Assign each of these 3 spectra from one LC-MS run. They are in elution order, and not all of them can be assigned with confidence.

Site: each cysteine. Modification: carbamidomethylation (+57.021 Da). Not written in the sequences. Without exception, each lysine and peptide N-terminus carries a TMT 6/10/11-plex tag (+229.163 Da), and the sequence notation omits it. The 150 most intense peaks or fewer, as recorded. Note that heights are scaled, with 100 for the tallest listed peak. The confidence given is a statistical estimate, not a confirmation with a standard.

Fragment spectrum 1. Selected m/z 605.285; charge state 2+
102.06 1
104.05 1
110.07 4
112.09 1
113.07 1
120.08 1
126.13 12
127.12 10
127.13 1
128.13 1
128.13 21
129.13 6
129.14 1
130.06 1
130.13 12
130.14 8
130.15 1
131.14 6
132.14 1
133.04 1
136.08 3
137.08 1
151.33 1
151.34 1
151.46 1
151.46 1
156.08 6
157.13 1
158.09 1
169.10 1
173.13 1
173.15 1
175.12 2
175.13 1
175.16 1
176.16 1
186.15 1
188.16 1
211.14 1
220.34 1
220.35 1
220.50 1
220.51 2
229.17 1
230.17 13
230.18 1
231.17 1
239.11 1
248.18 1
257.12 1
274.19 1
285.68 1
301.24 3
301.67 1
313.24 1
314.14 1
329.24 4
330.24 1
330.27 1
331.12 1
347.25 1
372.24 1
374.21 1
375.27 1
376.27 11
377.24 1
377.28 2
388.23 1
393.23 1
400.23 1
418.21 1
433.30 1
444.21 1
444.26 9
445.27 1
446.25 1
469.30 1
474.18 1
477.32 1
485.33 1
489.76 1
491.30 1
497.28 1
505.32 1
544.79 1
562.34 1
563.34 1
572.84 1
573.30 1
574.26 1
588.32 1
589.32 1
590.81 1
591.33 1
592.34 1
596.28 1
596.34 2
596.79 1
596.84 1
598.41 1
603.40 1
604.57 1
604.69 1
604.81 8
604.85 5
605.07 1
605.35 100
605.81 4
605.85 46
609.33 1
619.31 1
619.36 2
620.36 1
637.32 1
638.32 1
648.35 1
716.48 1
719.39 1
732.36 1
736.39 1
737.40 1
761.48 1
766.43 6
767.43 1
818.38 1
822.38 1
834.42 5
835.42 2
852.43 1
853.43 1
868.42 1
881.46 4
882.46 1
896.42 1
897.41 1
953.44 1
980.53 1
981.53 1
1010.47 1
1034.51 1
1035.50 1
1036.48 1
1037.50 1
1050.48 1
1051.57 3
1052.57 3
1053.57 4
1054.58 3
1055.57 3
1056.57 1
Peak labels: 102.06 imm. E; 104.05 imm. M; 110.07 imm. H; 120.08 imm. F; 126.13 reporter; 127.12 reporter; 127.13 reporter; 128.13 reporter; 128.13 reporter; 129.13 reporter; 129.14 reporter; 130.13 reporter; 130.14 reporter; 130.15 reporter; 131.14 reporter; 132.14 reporter iso1; 133.04 imm. C(cam); 156.08 y1; 230.17 tag ion; 231.17 tag ion iso1; 239.11 y2-18; 257.12 y2; 314.14 y3; 377.24 b1; 474.18 y4; 609.33 a3; 619.31 b3-18; 637.32 b3; 638.32 b3 iso1; 736.39 b4; 737.40 b4 iso1; 868.42 a5; 896.42 b5; 953.44 b6; 1036.48 b7-18
Leading candidate: FMEVCGTH
Reliability: more likely than not
Other candidates: none close

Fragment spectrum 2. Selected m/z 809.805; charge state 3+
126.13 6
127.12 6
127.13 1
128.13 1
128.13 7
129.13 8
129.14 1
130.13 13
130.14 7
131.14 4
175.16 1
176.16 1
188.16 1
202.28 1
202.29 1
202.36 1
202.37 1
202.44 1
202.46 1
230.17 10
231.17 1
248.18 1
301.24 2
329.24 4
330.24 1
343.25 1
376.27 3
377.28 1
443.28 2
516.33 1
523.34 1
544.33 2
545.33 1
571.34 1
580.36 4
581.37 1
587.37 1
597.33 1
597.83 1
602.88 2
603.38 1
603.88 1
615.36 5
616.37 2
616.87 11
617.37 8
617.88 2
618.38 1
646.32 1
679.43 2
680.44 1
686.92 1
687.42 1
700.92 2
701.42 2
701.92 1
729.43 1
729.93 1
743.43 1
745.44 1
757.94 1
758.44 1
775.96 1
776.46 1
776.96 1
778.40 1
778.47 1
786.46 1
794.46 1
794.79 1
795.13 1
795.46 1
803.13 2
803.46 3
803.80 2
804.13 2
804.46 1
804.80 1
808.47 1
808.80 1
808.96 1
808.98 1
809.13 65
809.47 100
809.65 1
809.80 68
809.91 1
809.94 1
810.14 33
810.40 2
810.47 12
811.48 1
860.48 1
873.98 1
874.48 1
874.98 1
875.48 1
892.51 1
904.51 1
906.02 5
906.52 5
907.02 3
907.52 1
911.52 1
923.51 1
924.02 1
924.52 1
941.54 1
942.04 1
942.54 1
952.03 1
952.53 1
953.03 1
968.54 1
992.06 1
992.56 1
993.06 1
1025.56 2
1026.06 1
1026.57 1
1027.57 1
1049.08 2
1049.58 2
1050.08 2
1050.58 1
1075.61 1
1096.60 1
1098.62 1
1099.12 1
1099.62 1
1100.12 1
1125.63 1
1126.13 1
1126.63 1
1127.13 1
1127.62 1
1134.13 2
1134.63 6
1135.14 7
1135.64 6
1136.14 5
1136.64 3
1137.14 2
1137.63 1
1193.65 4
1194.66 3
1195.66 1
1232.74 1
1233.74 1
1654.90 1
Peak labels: 126.13 reporter; 127.12 reporter; 127.13 reporter; 128.13 reporter; 128.13 reporter; 129.13 reporter; 129.14 reporter; 130.13 reporter; 130.14 reporter; 131.14 reporter; 230.17 tag ion; 231.17 tag ion iso1; 301.24 a1; 329.24 b1; 330.24 b1 iso1; 376.27 y1; 377.28 y1 iso1; 443.28 b2; 516.33 a3; 523.34 y2; 544.33 b3; 545.33 b3 iso1; 580.36 y3; 581.37 y3 iso1; 587.37 a4; 597.33 y10^2; 615.36 b4; 616.37 b4 iso1; 616.87 b7^2; 617.37 b7^2 iso1; 617.88 b7^2 iso2; 618.38 PYK internal; 679.43 y4; 680.44 y4 iso1; 700.92 b9^2; 701.42 b9^2 iso1; 701.92 b9^2 iso2; 729.43 b10^2; 729.93 b10^2 iso1; 757.94 b11^2; 758.44 b11^2 iso1; 775.96 y11^2; 776.46 y11^2 iso1; 776.96 y11^2 iso2; 803.13 precursor-18^3; 803.46 precursor-17^3; 803.80 precursor-17^3 iso1; 804.13 precursor-17^3 iso2; 804.46 precursor-17^3 iso3; 809.13 precursor^3; 809.47 precursor^3 iso1; 809.80 precursor^3 iso2; 810.14 precursor^3 iso3; 873.98 b13^2; 874.48 b13^2 iso1; 874.98 b13^2 iso2; 875.48 b13^2 iso3; 906.02 y13^2; 906.52 y13^2 iso1; 907.02 y13^2 iso2; 907.52 y13^2 iso3; 911.52 y6; 923.51 b14^2; 924.02 b14^2 iso1; 924.52 b14^2 iso2; 941.54 y14^2; 942.04 y14^2 iso1; 942.54 y14^2 iso2; 952.03 b15^2; 952.53 b15^2 iso1; 953.03 b15^2 iso2; 968.54 y7; 992.06 y15^2; 992.56 y15^2 iso1; 993.06 y15^2 iso2; 1025.56 y8; 1026.57 y8 iso1; 1027.57 y8 iso2; 1049.08 y16^2; 1049.58 y16^2 iso1; 1050.08 y16^2 iso2; 1050.58 y16^2 iso3; 1096.60 y9; 1193.65 y10; 1194.66 y10 iso1; 1195.66 y10 iso2; 1232.74 b7; 1233.74 b7 iso1
Leading candidate: VNTAPYKPAGGTMVGFK selected as M+2
Reliability: almost certain
Other candidates: none close

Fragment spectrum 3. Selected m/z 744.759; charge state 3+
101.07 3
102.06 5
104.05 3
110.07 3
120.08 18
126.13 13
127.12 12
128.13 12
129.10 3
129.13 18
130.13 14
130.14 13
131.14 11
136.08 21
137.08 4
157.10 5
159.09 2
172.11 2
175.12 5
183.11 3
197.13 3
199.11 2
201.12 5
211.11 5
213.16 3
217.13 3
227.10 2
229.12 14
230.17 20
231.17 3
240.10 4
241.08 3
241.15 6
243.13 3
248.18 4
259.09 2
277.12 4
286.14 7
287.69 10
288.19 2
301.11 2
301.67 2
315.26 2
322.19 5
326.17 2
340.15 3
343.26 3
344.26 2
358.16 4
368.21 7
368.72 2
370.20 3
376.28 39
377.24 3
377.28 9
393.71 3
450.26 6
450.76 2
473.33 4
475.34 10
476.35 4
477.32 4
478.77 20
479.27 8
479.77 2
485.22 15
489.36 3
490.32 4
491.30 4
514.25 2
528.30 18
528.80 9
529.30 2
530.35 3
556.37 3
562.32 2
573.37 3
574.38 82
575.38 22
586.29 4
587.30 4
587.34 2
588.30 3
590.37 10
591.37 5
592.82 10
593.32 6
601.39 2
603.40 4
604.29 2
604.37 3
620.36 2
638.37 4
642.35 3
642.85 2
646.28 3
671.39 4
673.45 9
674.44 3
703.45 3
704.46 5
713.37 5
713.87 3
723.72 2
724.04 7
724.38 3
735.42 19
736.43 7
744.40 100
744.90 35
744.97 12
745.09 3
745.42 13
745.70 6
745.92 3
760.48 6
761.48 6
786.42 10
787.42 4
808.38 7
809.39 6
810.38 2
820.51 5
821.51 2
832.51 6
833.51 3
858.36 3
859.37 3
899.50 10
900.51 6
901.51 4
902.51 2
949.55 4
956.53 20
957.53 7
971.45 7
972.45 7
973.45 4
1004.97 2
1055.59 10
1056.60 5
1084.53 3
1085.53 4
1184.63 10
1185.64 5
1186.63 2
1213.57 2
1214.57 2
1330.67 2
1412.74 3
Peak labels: 101.07 imm. Q; 102.06 imm. E; 120.08 imm. F; 126.13 reporter; 127.12 reporter; 128.13 reporter; 129.13 reporter; 130.13 reporter; 130.14 reporter; 131.14 reporter; 230.17 tag ion; 231.17 tag ion iso1; 286.14 DLG internal; 287.69 y3^2; 288.19 y3^2 iso1; 340.15 EVE-18 internal; 358.16 EVE internal; 376.28 y1; 377.28 y1 iso1; 477.32 y2; 556.37 y3-18; 574.38 y3; 575.38 y3 iso1; 671.39 b4; 673.45 y4; 674.44 y4 iso1; 786.42 b5; 787.42 b5 iso1; 820.51 y5; 821.51 y5 iso1; 899.50 b6; 900.51 b6 iso1; 901.51 b6 iso2; 949.55 y6; 956.53 b7; 957.53 b7 iso1; 1055.59 b8; 1056.60 b8 iso1; 1184.63 b9; 1185.64 b9 iso1; 1412.74 b11
Leading candidate: Q(+0.98)LAQDLGVEVEFVPTK
Reliability: about even
Other candidates: QLAQ(+0.98)DLGVEVEFVPTK - less likely

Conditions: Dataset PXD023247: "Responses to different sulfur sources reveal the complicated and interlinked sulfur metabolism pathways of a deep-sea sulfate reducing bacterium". Species: Oceanidesulfovibrio marinus. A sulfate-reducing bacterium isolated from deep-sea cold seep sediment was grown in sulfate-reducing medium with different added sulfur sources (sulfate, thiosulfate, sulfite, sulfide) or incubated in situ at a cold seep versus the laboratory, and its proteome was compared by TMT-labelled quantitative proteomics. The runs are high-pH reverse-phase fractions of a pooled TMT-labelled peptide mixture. Conditions of this sample: run type: fraction series; strain: CS1; material: cells. Cleavage enzyme: trypsin. Mass spectrometer: Q Exactive Plus. Fragmentation method: HCD.